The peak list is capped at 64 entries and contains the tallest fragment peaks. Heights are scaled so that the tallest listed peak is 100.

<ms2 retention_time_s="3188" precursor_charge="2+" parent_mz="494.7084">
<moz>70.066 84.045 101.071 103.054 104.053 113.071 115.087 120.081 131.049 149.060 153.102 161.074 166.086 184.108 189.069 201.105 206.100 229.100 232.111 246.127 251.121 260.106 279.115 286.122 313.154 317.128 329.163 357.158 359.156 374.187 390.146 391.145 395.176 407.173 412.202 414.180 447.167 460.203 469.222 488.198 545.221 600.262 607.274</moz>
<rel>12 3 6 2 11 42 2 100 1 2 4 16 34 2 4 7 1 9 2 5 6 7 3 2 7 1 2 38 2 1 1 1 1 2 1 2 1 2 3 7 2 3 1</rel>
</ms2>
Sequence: GMPMQMFF
Posterior probability: 0.95
Modifications: none | Formula: C45H65N9O10S3 | Mass error: +0.6 ppm | Bonds covered: 5 of 7 | Specificity: one end was not made by the enzyme
Matched peaks: immonium P at 70.066, immonium Q-NH3 at 84.045, immonium Q at 101.071, immonium M at 104.053, immonium F at 120.081, a2 at 161.074, y1 at 166.086, b2 at 189.069, MP-CO internal at 201.105, MP internal at 229.100, MQ-CO internal at 232.111, MF-CO internal at 251.121, MQ internal at 260.106, MF internal at 279.115, b3 at 286.122, y2 at 313.154, PMQ internal at 357.158, MQM internal at 391.145, QMF internal at 407.173, MPMQ internal at 488.198, b5 at 545.221

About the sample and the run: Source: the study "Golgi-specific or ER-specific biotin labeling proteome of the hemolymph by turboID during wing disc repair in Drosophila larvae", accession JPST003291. Sample from Drosophila melanogaster. Sample details: material: larval hemolymph; genotype: fat body Mgat2-V5-TurboID (Golgi-targeted); treatment: wing disc ablation. The digestion used trypsin. Fragmentation by HCD; spectra measured on Q Exactive.